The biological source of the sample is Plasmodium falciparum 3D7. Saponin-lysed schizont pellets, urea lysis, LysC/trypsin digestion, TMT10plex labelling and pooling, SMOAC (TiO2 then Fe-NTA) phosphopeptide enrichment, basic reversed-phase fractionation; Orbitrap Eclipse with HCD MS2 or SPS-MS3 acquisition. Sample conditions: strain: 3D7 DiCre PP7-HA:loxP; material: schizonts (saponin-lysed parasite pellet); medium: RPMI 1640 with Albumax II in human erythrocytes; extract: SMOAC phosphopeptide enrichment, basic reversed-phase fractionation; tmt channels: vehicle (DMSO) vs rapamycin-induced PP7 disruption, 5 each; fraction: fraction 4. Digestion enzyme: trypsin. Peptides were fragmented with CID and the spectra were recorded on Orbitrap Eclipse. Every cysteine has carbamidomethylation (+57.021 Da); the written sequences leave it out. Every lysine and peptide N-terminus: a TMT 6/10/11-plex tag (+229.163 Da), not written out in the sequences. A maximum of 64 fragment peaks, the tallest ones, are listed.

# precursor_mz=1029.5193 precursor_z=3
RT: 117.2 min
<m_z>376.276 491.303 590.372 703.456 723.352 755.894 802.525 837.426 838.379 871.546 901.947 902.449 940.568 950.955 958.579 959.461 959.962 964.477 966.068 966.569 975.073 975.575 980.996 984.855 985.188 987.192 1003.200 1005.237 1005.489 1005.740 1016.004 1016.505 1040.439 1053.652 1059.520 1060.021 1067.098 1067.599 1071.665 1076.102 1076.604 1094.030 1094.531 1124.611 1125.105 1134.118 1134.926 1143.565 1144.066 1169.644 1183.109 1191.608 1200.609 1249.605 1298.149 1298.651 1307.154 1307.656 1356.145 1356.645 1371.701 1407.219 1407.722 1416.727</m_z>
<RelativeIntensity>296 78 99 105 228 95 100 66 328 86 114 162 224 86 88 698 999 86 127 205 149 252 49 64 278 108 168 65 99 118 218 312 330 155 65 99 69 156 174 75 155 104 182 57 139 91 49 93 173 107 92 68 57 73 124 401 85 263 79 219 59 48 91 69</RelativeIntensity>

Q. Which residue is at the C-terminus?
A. Lysine, i.e. K.

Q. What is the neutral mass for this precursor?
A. Neutral mass: 3085.536 Da; formula: (m/z − 1.00728) × 3.

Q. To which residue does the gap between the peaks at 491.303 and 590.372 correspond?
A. The two peaks differ by 99.069; this matches valine (V), residue mass 99.068.

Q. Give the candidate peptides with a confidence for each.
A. YNTDDSDIKYEDISS[+79.9663]VIVDK (fairly high, 95%)

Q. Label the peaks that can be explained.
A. 376.276 (y1), 491.303 (y2), 590.372 (y3), 703.456 (y4), 723.352 (b4), 755.894 (b9 2+), 802.525 (y5), 837.426 (b10 2+), 838.379 (b5), 871.546 (y6-H3PO4), 901.947 (b11 2+), 902.449 (b11 2+ M+1), 950.955 (b12-NH3 2+), 958.579 (y7-H3PO4), 959.461 (b12 2+), 959.962 (b12 2+ M+1), 975.073 (y13-H3PO4 2+), 975.575 (y13-H3PO4 2+ M+1), 1016.004 (b13 2+), 1016.505 (b13 2+ M+1), 1040.439 (b7), 1059.520 (b14 2+), 1060.021 (b14 2+ M+1), 1071.665 (y8-H3PO4), 1076.102 (y15-H3PO4 2+), 1076.604 (y15-H3PO4 2+ M+1), 1094.030 (b15-H3PO4 2+), 1094.531 (b15-H3PO4 2+ M+1), 1143.565 (b16-H3PO4 2+), 1144.066 (b16-H3PO4 2+ M+1), 1169.644 (y8), 1307.154 (b19-H3PO4 2+), 1356.145 (b19 2+), 1356.645 (b19 2+ M+1)

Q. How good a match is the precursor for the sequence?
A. The error is +0.3 ppm, given a calculated m/z of 1029.5190.

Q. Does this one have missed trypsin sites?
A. Yes, 1; the enzyme did not cut after K9.